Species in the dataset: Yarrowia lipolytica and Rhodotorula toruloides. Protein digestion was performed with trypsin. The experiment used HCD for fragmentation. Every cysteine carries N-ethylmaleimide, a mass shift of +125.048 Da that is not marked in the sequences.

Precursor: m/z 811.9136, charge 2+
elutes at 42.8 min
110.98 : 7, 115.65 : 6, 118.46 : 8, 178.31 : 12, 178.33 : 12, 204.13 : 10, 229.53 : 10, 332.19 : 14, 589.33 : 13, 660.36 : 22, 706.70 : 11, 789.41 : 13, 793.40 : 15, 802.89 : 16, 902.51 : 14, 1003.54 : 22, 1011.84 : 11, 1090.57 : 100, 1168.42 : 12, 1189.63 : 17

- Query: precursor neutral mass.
  Applying (m/z − 1.00728) × 2 yields 1621.813 Da.

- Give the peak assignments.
  y2 +GK = 204.13, y4 +GA = 332.19, y7 +GTV = 589.33, y8 +A = 660.36, y9 +E = 789.41, y10 +L = 902.51, y11 +T = 1003.54, y12 +S = 1090.57, y13 +V = 1189.63

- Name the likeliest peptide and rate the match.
  TSGTSVSTLEAGTVGAGK, 0.99